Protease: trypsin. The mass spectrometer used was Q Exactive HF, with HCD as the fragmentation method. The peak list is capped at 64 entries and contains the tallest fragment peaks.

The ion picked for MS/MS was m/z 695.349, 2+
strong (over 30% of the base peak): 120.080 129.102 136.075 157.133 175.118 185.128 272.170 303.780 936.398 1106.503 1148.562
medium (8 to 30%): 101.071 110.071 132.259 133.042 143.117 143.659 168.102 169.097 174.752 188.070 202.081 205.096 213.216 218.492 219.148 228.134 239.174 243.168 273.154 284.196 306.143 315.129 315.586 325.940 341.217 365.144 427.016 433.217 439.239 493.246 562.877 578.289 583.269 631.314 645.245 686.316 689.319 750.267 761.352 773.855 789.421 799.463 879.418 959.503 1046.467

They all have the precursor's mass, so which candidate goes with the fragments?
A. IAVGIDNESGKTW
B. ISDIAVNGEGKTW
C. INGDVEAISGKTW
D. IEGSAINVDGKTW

The answer is A.

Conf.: 99%
Interpreted peaks: 185.128 (b2) | 157.133 (a2) | 1106.503 (y10) | 936.398 (y8) | 578.289 (y5) | 341.217 (b4) | 306.143 (y2) | 205.096 (y1) | 228.134 (int. AVG) | 284.196 (b3) | 689.319 (y6-H2O) | 273.154 (int. SGK)